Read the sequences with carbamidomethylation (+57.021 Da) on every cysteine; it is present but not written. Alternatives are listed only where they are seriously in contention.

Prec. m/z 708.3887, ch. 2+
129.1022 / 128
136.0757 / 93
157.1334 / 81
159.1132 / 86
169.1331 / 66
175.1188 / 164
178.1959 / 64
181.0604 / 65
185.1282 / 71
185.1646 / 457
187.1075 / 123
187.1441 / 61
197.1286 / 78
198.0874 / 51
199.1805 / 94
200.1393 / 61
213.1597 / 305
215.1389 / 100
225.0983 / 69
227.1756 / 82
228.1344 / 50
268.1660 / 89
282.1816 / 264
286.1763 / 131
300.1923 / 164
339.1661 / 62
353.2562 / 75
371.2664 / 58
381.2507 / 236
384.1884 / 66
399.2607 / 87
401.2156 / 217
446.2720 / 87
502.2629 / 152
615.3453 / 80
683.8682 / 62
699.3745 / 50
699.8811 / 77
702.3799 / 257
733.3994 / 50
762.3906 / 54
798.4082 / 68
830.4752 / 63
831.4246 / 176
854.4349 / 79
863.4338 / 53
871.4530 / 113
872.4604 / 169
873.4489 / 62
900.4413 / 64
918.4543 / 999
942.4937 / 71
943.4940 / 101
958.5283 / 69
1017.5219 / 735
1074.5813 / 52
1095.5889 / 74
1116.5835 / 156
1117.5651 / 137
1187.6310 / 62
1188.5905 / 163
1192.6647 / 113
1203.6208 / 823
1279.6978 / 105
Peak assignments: y1+ at 175.1188 | y3+ at 401.2156 | y4+ at 502.2629 | y5+ at 615.3453 | y6+ at 702.3799 | y7+ at 831.4246 | y8+ at 918.4543 | y9+ at 1017.5219 | y10+ at 1116.5835 | y11+ at 1203.6208 | b2+ at 213.1597 | b3+ at 300.1923 | b4+ at 399.2607 | y3-NH3+ at 384.1884 | y8-H2O+ at 900.4413 | b3-H2O+ at 282.1816 | b4-H2O+ at 381.2507 | a2+ at 185.1646 | a4+ at 371.2664 | parent-NH3++ at 699.8811 | int VS-CO at 159.1132 | int VS at 187.1075 | int LT-CO at 187.1441 | int LT-H2O at 197.1286 | int LT at 215.1389 | int VSV-H2O at 268.1660 | int VSV at 286.1763
Peptide call: LVSVVSESLTPER, confident, 99%
Molecular formula: C61H106N16O22; Calculated monoisotopic mass: 1414.7668 Da; Precursor mass error: -2.8 ppm; Matched intensity: 68%; Cleavages seen: 10 of 12; Observed mass: 1414.763 Da; Specificity: one end was not made by the enzyme; Order not shown by the fragments: L1-V2, P11-E12

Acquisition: Sample source (organism): Homo sapiens. Recorded for this sample: strain: HEK-293T; material: cells; genotype: Flag empty vector; treatment: anti-Flag immunoprecipitation; time: 48 h after transfection; extract: Flag M2-agarose pull-down, SDS-PAGE. Protease used: trypsin. Acquired on Orbitrap Fusion Lumos with HCD.